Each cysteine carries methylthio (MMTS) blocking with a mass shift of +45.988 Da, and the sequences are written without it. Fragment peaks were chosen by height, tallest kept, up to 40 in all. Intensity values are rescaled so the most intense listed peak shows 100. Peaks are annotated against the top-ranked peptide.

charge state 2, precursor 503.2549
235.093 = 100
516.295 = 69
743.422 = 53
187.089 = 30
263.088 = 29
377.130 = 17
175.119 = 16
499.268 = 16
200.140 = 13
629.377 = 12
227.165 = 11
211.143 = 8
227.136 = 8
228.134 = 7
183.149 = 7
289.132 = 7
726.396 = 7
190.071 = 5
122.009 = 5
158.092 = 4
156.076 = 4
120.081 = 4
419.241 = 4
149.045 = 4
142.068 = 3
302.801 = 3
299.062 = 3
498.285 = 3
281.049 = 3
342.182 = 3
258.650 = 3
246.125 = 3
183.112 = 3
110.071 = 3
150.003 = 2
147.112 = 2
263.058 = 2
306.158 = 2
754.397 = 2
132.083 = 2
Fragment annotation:
- y1 +R, 175.119
- y2 +M, 306.158
- y3 +L, 419.241
- y4 +P, 516.295
- y4(2+), 258.650
- y5 +I, 629.377
- y6 +N, 743.422
- b2 +CI, 263.088
- b3 +N, 377.130
- y1-NH3, 158.092
- y2-NH3, 289.132
- y4-H2O, 498.285
- y4-NH3, 499.268
- y6-NH3, 726.396
- a1, 122.009
- a2, 235.093
- IP-CO internal, 183.149
- IN-CO internal, 200.140
- IP internal, 211.143
- IN internal, 228.134
- PLM internal, 342.182
Interpretation: CINIPLMR (99%)
Modified residues: only the fixed ones
Formula: C42H76N12O10S3
Calculated monoisotopic mass: 1004.4969 Da
Precursor mass error: -1.7 ppm
Share of listed intensity explained: 80%
Termini: one end was not made by the enzyme

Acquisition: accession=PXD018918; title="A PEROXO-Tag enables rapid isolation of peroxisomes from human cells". The sample material stems from Homo sapiens. The peptides come from proteins digested with trypsin. Measured on Q Exactive HF-X.